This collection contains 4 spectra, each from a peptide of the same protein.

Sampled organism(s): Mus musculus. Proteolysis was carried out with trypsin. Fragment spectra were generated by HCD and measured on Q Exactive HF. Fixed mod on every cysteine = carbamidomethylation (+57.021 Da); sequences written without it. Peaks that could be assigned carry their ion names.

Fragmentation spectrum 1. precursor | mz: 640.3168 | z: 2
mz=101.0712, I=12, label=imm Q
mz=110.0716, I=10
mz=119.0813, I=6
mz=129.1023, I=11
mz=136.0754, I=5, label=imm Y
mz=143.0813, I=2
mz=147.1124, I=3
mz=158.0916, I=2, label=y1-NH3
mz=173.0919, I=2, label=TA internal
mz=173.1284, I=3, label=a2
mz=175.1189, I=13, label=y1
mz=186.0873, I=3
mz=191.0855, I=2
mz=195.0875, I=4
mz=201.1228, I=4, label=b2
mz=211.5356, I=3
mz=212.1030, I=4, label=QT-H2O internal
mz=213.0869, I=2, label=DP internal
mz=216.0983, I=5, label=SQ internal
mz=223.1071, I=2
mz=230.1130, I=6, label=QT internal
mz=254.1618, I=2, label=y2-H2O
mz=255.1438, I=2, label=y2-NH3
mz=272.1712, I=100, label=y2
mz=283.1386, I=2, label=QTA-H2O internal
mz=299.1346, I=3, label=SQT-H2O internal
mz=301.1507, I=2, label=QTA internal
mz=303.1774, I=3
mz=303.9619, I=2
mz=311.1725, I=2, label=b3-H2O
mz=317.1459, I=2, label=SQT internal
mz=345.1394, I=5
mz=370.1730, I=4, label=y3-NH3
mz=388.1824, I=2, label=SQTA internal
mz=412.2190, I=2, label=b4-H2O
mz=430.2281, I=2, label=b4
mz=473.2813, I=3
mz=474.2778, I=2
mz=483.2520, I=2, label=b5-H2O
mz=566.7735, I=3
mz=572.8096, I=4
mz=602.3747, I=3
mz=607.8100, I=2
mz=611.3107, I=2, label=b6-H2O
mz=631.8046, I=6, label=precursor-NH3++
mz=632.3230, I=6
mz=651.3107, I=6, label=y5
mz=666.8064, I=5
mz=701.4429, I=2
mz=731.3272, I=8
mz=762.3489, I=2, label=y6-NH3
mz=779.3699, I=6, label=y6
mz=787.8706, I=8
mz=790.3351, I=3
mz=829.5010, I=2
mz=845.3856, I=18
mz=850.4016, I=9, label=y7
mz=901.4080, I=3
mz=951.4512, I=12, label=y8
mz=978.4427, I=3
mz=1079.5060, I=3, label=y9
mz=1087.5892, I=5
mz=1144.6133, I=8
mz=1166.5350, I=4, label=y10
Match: ISQTAQTYDPR
How sure: almost certain, 99%

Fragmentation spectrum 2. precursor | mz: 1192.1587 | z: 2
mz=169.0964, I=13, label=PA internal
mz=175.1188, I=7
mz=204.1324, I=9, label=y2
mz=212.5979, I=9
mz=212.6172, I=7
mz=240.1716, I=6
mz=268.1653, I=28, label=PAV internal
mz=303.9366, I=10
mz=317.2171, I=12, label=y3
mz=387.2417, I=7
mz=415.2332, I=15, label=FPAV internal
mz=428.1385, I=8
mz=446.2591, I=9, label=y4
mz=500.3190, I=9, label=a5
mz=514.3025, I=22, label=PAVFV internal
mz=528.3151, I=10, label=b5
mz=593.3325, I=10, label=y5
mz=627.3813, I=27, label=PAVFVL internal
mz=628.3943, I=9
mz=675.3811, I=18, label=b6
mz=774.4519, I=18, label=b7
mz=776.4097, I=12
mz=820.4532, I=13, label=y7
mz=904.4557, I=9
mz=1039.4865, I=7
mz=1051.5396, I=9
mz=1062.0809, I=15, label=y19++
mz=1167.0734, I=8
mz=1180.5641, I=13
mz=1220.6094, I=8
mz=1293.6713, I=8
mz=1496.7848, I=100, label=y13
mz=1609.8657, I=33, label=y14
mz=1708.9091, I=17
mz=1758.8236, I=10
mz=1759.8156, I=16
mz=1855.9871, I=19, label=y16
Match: LFPAVFVLPTHQNVVQFELGK
How sure: almost certain, 99%

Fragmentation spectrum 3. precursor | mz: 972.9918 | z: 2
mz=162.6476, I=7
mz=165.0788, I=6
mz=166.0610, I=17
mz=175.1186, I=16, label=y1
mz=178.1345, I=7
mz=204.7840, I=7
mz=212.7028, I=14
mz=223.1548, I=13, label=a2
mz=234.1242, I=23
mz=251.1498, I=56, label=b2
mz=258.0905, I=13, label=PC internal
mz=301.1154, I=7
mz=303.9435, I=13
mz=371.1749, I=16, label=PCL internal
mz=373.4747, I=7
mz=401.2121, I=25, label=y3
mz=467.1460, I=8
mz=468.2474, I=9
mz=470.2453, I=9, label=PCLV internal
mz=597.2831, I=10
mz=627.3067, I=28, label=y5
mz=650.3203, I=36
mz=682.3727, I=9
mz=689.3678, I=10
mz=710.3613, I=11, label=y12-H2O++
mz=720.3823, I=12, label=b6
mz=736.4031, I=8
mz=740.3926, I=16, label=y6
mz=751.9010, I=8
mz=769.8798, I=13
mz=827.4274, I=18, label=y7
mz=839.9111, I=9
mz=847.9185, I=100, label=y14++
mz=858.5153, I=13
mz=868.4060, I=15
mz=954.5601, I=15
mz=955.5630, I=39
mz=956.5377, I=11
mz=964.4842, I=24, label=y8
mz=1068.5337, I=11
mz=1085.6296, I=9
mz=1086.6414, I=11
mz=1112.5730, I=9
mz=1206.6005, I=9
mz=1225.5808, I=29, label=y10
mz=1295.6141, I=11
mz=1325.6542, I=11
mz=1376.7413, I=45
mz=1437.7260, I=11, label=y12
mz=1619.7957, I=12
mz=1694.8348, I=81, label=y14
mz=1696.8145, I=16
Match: LHPCLVNFHSLPEPER
How sure: almost certain, 99%

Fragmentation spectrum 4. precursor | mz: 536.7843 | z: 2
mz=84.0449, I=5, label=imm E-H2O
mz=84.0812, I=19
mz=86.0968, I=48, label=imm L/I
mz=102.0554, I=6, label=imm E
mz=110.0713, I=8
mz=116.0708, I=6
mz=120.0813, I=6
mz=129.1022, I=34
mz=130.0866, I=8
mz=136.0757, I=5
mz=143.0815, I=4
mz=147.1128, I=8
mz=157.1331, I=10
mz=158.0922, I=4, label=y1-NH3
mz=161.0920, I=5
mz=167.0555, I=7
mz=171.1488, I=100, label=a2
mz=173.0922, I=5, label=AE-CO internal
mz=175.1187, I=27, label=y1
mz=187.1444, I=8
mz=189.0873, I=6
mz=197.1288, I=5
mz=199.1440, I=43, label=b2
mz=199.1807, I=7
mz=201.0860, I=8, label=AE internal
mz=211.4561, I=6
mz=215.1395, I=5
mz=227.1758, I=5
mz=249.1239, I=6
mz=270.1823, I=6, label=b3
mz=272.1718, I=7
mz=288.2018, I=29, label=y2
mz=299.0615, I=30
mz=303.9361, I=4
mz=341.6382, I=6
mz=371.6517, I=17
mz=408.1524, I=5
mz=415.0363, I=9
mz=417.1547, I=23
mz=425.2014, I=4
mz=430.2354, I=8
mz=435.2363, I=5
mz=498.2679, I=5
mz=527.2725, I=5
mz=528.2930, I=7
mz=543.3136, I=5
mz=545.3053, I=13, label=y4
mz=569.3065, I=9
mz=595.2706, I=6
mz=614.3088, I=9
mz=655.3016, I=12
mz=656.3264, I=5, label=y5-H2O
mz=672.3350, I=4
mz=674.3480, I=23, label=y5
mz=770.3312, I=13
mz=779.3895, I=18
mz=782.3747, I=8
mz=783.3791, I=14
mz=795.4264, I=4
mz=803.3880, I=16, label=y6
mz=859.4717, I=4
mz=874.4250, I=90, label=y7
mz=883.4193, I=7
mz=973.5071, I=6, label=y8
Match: VVAEEEQLR
How sure: almost certain, 99%

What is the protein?
Ryanodine receptor 1 (Ryr1, E9PZQ0).